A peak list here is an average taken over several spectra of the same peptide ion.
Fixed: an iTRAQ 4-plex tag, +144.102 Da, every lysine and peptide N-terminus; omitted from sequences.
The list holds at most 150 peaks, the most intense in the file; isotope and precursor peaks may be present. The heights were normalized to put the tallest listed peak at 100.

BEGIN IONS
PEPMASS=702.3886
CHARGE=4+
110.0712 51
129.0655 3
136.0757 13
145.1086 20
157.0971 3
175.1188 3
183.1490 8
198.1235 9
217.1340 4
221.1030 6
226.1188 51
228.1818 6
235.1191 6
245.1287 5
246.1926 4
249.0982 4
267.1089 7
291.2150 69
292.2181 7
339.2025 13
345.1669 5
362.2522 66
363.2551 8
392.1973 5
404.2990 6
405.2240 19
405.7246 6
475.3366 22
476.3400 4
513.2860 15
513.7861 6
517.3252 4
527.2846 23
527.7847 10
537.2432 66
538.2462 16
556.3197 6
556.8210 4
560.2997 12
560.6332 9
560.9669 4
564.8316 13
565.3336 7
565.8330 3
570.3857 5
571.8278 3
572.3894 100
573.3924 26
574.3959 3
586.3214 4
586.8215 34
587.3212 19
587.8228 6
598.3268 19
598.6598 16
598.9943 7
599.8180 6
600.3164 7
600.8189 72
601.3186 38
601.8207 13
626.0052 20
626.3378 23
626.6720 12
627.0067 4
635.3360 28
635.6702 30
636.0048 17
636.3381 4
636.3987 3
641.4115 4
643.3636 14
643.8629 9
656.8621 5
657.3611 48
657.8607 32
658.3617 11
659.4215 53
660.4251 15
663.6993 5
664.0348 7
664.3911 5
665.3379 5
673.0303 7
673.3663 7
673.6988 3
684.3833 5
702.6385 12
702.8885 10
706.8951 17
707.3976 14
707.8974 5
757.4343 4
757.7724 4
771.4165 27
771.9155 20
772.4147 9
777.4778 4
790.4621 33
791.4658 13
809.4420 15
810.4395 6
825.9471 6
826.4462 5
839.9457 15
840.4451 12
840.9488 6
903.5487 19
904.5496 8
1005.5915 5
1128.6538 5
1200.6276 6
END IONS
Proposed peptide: YNDKPFFIVEHPQIMSPLAK
Est. probability: 99%
Chemical formula: C124[13C]9H204N29[15N]3O32S
Theoretical neutral mass: 2805.5253 Da
Backbone bonds with an ion: 15 of 19
Order not fixed by the main ion series: Y1-D3, P5-F6, P12-Q13
Fragment ions:
* 110.0712 = imm(H)
* 136.0757 = imm(Y)
* 145.1086 = cleaved tag
* 198.1235 = int(PQ-CO)
* 217.1340 = int(PF-CO)
* 226.1188 = int(PQ)
* 235.1191 = int(HP)
* 245.1287 = int(PF)
* 249.0982 = int(EH-H2O)
* 267.1089 = int(EH)
* 291.2150 = y1+
* 292.2181 = y1+ isotope
* 339.2025 = int(PQI)
* 362.2522 = y2+
* 363.2551 = y2+ isotope
* 392.1973 = int(PFF)
* 405.2240 = b4++
* 405.7246 = b4++ isotope
* 475.3366 = y3+
* 476.3400 = y3+ isotope
* 517.3252 = int(KPF)
* 527.2846 = b6++
* 527.7847 = b6++ isotope
* 537.2432 = b3+
* 538.2462 = b3+ isotope
* 556.3197 = y9-NH3++
* 556.8210 = y9-NH3++ isotope
* 560.2997 = b11+++
* 560.6332 = b11+++ isotope
* 560.9669 = b11+++ 2nd isotope
* 564.8316 = y9++
* 565.3336 = y9++ isotope
* 565.8330 = y9++ 2nd isotope
* 572.3894 = y4+
* 573.3924 = y4+ isotope
* 574.3959 = y4+ 2nd isotope
* 600.8189 = b7++
* 601.3186 = b7++ isotope
* 601.8207 = b7++ 2nd isotope
* 635.3360 = b13+++
* 635.6702 = b13+++ isotope
* 636.0048 = b13+++ 2nd isotope
* 636.3381 = b13+++ 3rd isotope
* 641.4115 = y5-H2O+
* 657.3611 = b8++
* 657.8607 = b8++ isotope
* 658.3617 = b8++ 2nd isotope
* 659.4215 = y5+
* 660.4251 = y5+ isotope
* 664.3911 = int(KPFF)
* 673.0303 = b14+++
* 673.3663 = b14+++ isotope
* 673.6988 = b14+++ 2nd isotope
* 706.8951 = b9++
* 707.3976 = b9++ isotope
* 707.8974 = b9++ 2nd isotope
* 757.4343 = y17+++
* 757.7724 = y17+++ isotope
* 771.4165 = b10++
* 771.9155 = b10++ isotope
* 772.4147 = b10++ 2nd isotope
* 790.4621 = y6+
* 791.4658 = y6+ isotope
* 809.4420 = b4+
* 810.4395 = b4+ isotope
* 839.9457 = b11++
* 840.4451 = b11++ isotope
* 840.9488 = b11++ 2nd isotope
* 903.5487 = y7+
* 904.5496 = y7+ isotope
* 1128.6538 = y9+
* 1200.6276 = b7+

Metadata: Species sampled: Plasmodium falciparum. The method of fragmentation was HCD.